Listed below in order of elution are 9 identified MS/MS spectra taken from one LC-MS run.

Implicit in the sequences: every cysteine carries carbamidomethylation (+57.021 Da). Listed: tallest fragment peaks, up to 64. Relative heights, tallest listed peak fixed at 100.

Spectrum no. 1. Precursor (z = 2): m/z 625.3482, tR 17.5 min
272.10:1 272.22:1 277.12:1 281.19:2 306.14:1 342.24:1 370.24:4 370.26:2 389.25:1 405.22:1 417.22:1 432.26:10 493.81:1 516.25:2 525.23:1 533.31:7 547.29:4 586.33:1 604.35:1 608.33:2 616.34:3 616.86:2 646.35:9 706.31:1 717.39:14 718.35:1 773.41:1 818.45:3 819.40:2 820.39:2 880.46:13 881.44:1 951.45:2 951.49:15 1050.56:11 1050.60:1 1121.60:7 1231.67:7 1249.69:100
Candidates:
  KAVAYAVDGTVR - 0.99
Formula: C55H92N16O17
Monoisotopic mass: 1248.6826 Da
Precursor mass error: -0.6 ppm
Protein's organism: Brucella abortus
Measured neutral mass: 1248.682 Da
Residues whose order the peaks leave open: G9-R12
Ions assigned: 281.19 -> b3-H2O, 306.14 -> AYA internal, 370.24 -> b4, 432.26 -> y4, 533.31 -> b5, 547.29 -> y5, 586.33 -> b6-H2O, 604.35 -> b6, 616.34 -> prec-H2O^2+, 646.35 -> y6, 717.39 -> y7, 818.45 -> b8, 880.46 -> y8, 951.49 -> y9, 1050.56 -> y10, 1121.60 -> y11, 1249.69 -> prec

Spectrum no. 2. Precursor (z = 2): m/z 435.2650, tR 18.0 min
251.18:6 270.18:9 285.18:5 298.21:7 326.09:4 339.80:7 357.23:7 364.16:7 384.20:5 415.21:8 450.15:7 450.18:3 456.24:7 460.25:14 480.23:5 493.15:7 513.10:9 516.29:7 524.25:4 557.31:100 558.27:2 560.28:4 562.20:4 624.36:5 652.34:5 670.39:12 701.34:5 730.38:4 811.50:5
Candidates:
  AKIPGIDR - 0.90
Formula: C38H68N12O11
Monoisotopic mass: 868.5131 Da
Precursor mass error: +2.8 ppm
Protein's organism: Brucella abortus
Measured neutral mass: 868.515 Da
Residues whose order the peaks leave open: A1-K2, G5-R8
Ions assigned: 460.25 -> y4, 557.31 -> y5, 670.39 -> y6

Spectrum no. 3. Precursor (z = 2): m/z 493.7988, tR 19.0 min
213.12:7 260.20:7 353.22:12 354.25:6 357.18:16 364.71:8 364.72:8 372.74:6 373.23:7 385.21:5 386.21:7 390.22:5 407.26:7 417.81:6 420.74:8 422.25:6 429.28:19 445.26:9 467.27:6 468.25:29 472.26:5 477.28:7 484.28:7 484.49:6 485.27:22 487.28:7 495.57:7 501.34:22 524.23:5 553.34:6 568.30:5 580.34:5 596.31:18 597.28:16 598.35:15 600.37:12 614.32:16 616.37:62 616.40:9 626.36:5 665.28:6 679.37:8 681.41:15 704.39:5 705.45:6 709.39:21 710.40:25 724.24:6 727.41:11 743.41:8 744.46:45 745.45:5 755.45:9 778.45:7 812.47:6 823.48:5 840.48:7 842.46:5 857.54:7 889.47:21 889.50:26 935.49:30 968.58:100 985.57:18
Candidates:
  ELKDQLIK - 0.99
Formula: C44H79N11O14
Monoisotopic mass: 985.5808 Da
Precursor mass error: +2.3 ppm
Protein's organism: Brucella abortus
Measured neutral mass: 985.583 Da
Residues whose order the peaks leave open: none
Ions assigned: 260.20 -> y2, 353.22 -> b3-H2O, 357.18 -> DQL internal, 372.74 -> y6^2+, 420.74 -> b7^2+, 429.28 -> y7^2+, 468.25 -> b4-H2O, 501.34 -> y4, 596.31 -> b5-H2O, 597.28 -> b5-NH3, 598.35 -> y5-H2O, 614.32 -> b5, 616.37 -> y5, 709.39 -> b6-H2O, 727.41 -> b6, 744.46 -> y6, 840.48 -> b7, 857.54 -> y7

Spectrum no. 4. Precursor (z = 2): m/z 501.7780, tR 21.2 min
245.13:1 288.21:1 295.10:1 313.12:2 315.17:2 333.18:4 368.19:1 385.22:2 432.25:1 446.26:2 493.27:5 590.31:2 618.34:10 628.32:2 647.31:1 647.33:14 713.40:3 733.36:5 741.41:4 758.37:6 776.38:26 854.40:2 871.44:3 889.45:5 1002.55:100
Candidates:
  LRDWGISR - 0.99
Formula: C44H71N15O12
Monoisotopic mass: 1001.5407 Da
Precursor mass error: +0.8 ppm
Protein's organism: Brucella abortus
Measured neutral mass: 1001.541 Da
Residues whose order the peaks leave open: S7-R8
Ions assigned: 245.13 -> y2-NH3, 368.19 -> b3-NH3, 385.22 -> b3, 432.25 -> y4, 493.27 -> prec-NH3^2+, 618.34 -> y5, 628.32 -> b5, 733.36 -> y6, 741.41 -> b6, 871.44 -> y7-H2O, 889.45 -> y7, 1002.55 -> prec
Probably co-isolated: LLEGSGLEGK (2+, m/z 501.78): 333.18 -> y3, 446.26 -> y4, 590.31 -> y6, 647.33 -> y7, 776.38 -> y8

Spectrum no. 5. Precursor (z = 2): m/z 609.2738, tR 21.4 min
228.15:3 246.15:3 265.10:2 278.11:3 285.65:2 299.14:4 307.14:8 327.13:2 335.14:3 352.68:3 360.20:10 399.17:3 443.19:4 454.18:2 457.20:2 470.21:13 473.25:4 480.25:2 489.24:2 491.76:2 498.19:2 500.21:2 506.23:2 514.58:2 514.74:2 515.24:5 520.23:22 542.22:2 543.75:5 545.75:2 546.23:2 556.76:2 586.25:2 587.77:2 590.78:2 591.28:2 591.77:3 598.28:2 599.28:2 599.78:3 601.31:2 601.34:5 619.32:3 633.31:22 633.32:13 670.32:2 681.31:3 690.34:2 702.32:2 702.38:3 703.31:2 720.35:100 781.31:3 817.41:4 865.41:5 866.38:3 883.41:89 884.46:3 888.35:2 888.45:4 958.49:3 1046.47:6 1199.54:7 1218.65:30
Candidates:
  GGGYYSLCNAR - 0.99
Formula: C51H76N16O17S
Monoisotopic mass: 1216.5295 Da
Precursor mass error: +2.9 ppm
Protein's organism: Brucella abortus
Measured neutral mass: 1216.533 Da
Residues whose order the peaks leave open: A10-R11
Ions assigned: 246.15 -> y2, 278.11 -> GGY internal, 299.14 -> YY-CO internal, 307.14 -> a4, 327.13 -> YY internal, 335.14 -> b4, 360.20 -> y3, 470.21 -> a5, 498.19 -> b5, 514.74 -> y8-H2O^2+, 520.23 -> y4, 633.31 -> y5, 702.32 -> y6-H2O, 703.31 -> y6-NH3, 720.35 -> y6, 865.41 -> y7-H2O, 866.38 -> y7-NH3, 883.41 -> y7, 1046.47 -> y8

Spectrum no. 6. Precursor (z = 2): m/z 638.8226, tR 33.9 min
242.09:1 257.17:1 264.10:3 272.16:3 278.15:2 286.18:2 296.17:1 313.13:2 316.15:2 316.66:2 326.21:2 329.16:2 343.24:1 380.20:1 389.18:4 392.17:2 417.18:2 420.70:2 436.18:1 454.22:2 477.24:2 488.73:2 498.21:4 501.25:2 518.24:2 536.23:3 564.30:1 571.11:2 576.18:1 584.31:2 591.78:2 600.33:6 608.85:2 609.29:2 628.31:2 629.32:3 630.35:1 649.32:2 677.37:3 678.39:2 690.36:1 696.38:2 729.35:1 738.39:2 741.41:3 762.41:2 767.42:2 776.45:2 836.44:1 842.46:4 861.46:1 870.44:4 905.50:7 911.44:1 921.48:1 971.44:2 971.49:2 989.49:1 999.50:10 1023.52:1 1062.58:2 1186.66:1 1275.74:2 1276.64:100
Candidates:
  GRDWIIEEMK - 0.99
Formula: C56H89N15O17S
Monoisotopic mass: 1275.6282 Da
Precursor mass error: +1.9 ppm
Protein's organism: Brucella abortus
Measured neutral mass: 1275.631 Da
Residues whose order the peaks leave open: G1-D3, M9-K10
Ions assigned: 278.15 -> y2, 329.16 -> b3, 389.18 -> y3-H2O, 498.21 -> b4-NH3, 536.23 -> y4, 628.31 -> b5, 649.32 -> y5, 741.41 -> b6, 762.41 -> y6, 842.46 -> a7, 870.44 -> b7, 971.49 -> a8, 999.50 -> b8, 1276.64 -> prec

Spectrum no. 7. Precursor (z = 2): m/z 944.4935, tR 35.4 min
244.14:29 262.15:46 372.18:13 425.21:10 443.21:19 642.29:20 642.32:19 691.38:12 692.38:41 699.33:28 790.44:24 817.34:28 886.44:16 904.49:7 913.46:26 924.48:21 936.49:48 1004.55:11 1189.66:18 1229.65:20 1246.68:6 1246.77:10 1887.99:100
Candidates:
  ELEAAQGSVVNVTSIAGSR - 0.90
Formula: C78H134N24O30
Monoisotopic mass: 1886.9698 Da
Precursor mass error: +1.4 ppm
Protein's organism: Brucella abortus
Measured neutral mass: 1886.972 Da
Residues whose order the peaks leave open: E1-E3, A5-Q6, S8-V10, T13-G17, S18-R19
Ions assigned: 244.14 -> y2-H2O, 262.15 -> y2, 372.18 -> b3, 425.21 -> b4-H2O, 443.21 -> b4, 642.32 -> b6, 691.38 -> y7, 699.33 -> b7, 790.44 -> y8, 904.49 -> y9, 1189.66 -> y12, 1229.65 -> y13-NH3, 1246.68 -> y13, 1887.99 -> prec

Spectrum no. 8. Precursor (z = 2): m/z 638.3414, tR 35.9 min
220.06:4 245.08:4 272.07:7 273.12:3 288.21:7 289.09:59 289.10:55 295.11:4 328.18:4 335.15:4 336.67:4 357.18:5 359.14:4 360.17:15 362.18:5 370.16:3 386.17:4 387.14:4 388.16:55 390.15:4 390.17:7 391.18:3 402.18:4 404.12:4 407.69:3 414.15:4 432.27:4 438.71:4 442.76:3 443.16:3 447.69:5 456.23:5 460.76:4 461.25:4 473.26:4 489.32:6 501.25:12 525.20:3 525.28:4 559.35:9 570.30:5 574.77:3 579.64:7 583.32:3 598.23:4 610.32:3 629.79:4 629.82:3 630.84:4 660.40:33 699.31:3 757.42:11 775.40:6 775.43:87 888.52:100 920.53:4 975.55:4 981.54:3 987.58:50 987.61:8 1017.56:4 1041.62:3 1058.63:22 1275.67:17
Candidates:
  CGAVIDTASLIR - 0.99
Formula: C53H94N16O18S
Monoisotopic mass: 1274.6653 Da
Precursor mass error: +2.3 ppm
Protein's organism: Brucella abortus
Measured neutral mass: 1274.668 Da
Residues whose order the peaks leave open: C1-G2, A8-L10, I11-R12
Ions assigned: 288.21 -> y2, 289.09 -> b3, 360.17 -> a4, 370.16 -> b4-H2O, 388.16 -> b4, 473.26 -> a5, 501.25 -> b5, 559.35 -> y5, 629.82 -> prec-NH3^2+, 660.40 -> y6, 699.31 -> b7-H2O, 757.42 -> y7-H2O, 775.43 -> y7, 888.52 -> y8, 987.58 -> y9, 1058.63 -> y10, 1275.67 -> prec

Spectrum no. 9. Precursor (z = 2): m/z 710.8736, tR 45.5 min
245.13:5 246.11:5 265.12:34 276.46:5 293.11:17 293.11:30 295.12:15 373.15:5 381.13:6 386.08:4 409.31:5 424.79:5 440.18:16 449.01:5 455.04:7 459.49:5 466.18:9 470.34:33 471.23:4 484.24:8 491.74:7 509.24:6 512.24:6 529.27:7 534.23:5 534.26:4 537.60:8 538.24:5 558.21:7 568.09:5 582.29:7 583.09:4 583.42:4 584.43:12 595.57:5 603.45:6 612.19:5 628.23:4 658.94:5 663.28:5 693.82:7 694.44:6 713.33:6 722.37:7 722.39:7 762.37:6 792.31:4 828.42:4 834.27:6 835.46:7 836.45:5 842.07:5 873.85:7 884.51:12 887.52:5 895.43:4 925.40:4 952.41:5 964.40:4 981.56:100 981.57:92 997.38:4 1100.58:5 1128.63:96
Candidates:
  YEFPGDEIPIIK - 0.90
Formula: C68H101N13O20
Monoisotopic mass: 1419.7286 Da
Precursor mass error: +2.9 ppm
Protein's organism: Brucella abortus
Measured neutral mass: 1419.733 Da
Residues whose order the peaks leave open: Y1-E2, G5-E7, P9-K12
Ions assigned: 245.13 -> FP internal, 265.12 -> a2, 293.11 -> b2, 440.18 -> b3, 470.34 -> y4, 512.24 -> PGDEI internal, 583.42 -> y5, 694.44 -> y6-H2O, 884.51 -> y8, 981.56 -> y9, 1128.63 -> y10

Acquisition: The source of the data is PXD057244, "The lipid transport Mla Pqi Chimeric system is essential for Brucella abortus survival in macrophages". Sample source (organism): Brucella abortus. Sample details: material: cell lysate; extract: Strep-tag affinity pull-down of MpcA (MagStrep XT beads). The proteins were cleaved with trypsin. Analysis was carried out on timsTOF Pro.